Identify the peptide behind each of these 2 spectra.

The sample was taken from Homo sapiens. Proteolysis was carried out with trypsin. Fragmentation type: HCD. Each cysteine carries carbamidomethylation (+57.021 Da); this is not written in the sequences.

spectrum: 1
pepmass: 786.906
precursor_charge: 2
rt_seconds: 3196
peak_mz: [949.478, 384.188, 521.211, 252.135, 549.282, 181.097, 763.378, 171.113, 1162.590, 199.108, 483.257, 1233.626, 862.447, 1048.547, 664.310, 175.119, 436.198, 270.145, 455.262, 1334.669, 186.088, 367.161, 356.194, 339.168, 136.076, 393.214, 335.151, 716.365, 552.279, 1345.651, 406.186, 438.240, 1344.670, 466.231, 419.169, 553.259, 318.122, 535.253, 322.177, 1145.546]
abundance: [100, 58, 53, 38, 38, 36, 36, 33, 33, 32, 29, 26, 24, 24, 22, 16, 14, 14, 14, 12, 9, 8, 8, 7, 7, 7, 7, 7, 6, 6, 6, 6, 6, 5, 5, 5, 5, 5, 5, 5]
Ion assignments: 175.119 -> y1, 335.151 -> y2, 436.198 -> y3, 549.282 -> y4, 664.310 -> y5, 763.378 -> y6, 862.447 -> y7, 949.478 -> y8, 1048.547 -> y9, 1162.590 -> y10, 1233.626 -> y11, 1334.669 -> y12, 716.365 -> y13++, 318.122 -> y2-NH3, 419.169 -> y3-NH3, 322.177 -> b3-H2O, 393.214 -> b4-H2O, 171.113 -> internal-PT-CO, 181.097 -> internal-PT-H2O, 186.088 -> internal-AN, 199.108 -> internal-PT, 252.135 -> internal-PTA-H2O, 270.145 -> internal-PTA, 384.188 -> internal-PTAN, 483.257 -> internal-PTANV
Rank 1: (ac)-VPTANVSVVDLTCR
How sure: 99%

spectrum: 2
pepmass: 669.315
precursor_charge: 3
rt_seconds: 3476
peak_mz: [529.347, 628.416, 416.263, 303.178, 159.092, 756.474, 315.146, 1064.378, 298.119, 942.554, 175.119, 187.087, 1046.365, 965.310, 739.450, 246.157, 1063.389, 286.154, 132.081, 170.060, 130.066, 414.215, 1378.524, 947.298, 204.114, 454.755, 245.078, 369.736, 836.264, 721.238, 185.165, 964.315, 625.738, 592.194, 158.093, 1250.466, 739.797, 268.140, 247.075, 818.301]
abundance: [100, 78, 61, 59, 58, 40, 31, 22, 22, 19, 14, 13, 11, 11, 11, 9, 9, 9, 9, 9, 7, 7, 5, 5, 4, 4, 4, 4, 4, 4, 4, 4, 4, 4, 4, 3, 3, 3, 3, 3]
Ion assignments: 175.119 -> y1, 246.157 -> y2, 303.178 -> y3, 416.263 -> y4, 529.347 -> y5, 628.416 -> y6, 756.474 -> y7, 942.554 -> y8, 247.075 -> b2, 592.194 -> b5, 721.238 -> b6, 836.264 -> b7, 965.310 -> b8, 1064.378 -> b9, 1250.466 -> b10, 1378.524 -> b11, 158.093 -> y1-NH3, 286.154 -> y3-NH3, 739.450 -> y7-NH3, 947.298 -> b8-H2O, 1046.365 -> b9-H2O, 245.078 -> internal-ED, 315.146 -> internal-WQ, 414.215 -> internal-VWQ, 159.092 -> imm. W
Rank 1: MN(deam)SEEEDEVWQVIIGAR
How sure: 99%